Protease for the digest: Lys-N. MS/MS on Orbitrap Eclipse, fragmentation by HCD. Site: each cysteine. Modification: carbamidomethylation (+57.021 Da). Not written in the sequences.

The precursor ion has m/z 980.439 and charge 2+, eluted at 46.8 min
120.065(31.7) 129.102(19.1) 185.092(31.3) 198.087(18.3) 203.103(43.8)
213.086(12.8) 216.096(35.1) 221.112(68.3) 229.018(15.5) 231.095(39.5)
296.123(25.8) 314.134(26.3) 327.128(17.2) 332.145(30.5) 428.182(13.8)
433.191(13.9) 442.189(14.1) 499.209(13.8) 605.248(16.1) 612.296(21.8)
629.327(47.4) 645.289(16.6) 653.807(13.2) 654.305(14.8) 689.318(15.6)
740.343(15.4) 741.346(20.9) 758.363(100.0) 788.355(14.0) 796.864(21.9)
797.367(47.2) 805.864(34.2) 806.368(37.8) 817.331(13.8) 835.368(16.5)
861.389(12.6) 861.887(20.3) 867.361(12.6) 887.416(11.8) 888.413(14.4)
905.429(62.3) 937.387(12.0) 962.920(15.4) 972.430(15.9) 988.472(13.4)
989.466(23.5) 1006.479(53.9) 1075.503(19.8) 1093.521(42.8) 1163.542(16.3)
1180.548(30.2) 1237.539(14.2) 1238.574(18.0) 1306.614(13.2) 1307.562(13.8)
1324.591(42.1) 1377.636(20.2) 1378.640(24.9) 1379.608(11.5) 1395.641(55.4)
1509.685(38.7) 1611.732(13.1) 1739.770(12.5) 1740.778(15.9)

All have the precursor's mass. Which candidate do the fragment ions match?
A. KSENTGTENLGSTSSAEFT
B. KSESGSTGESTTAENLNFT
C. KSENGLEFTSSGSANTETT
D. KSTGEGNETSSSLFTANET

It's C: KSENGLEFTSSGSANTETT. Series b and y, matched ions: 1 for A, 1 for B, 14 for C and 1 for D.

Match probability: 0.99
Matched peaks: 120.065 [y1]; 198.087 [int NT-H2O]; 203.103 [y2-H2O]; 213.086 [int TE-H2O]; 216.096 [int NT]; 221.112 [y2]; 231.095 [int TE]; 332.145 [y3-H2O]; 433.191 [y4-H2O]; 442.189 [b4-NH3]; 499.209 [b5-NH3]; 612.296 [b6-NH3]; 629.327 [b6]; 653.807 [b13-H2O++]; 654.305 [b13-H2O++ isotope]; 689.318 [b14-H2O++]; 740.343 [b7-H2O]; 741.346 [b7-NH3]; 758.363 [b7]; 796.864 [b16-H2O++]; 797.367 [b16-NH3++]; 805.864 [b16++]; 806.368 [b16++ isotope]; 861.389 [b17-H2O++]; 861.887 [b17-NH3++]; 867.361 [y9]; 887.416 [b8-H2O]; 888.413 [b8-NH3]; 905.429 [b8]; 937.387 [y10-NH3]; 988.472 [b9-H2O]; 989.466 [b9-NH3]; 1006.479 [b9]; 1075.503 [b10-H2O]; 1093.521 [b10]; 1163.542 [b11-NH3]; 1180.548 [b11]; 1306.614 [b13-H2O]; 1307.562 [b13-NH3]; 1324.591 [b13]; 1377.636 [b14-H2O]; 1378.640 [b14-NH3]; 1395.641 [b14]; 1509.685 [b15]; 1739.770 [b17]; 1740.778 [b17 isotope]